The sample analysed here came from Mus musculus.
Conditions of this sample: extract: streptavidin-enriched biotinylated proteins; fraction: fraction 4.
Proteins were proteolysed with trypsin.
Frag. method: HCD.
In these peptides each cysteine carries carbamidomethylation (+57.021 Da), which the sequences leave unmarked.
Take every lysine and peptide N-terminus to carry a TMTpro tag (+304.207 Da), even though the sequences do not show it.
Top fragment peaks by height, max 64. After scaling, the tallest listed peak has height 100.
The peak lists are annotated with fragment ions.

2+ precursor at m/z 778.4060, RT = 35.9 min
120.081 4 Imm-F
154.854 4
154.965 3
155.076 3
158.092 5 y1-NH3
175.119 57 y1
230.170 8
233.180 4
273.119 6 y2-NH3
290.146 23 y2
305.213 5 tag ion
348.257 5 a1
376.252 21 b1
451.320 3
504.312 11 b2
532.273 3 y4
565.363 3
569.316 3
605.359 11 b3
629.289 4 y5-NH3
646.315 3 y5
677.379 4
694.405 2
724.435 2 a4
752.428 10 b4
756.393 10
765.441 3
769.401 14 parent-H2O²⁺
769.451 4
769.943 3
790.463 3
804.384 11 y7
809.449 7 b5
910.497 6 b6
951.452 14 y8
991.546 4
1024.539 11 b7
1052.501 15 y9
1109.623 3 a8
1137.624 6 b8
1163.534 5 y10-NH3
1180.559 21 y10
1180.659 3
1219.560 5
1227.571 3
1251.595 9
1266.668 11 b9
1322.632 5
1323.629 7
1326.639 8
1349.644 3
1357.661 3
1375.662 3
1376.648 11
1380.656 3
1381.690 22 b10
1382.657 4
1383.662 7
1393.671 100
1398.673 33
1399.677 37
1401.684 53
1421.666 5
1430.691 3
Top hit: AQTFGTNLEDR (prob. 0.99)
Mods: only the fixed ones
Chemical formula: C60[13C]7H107N17[15N]2O23
Calculated mass: 1554.7963 Da
Bond coverage: 10 of 10
Taxon: Mus musculus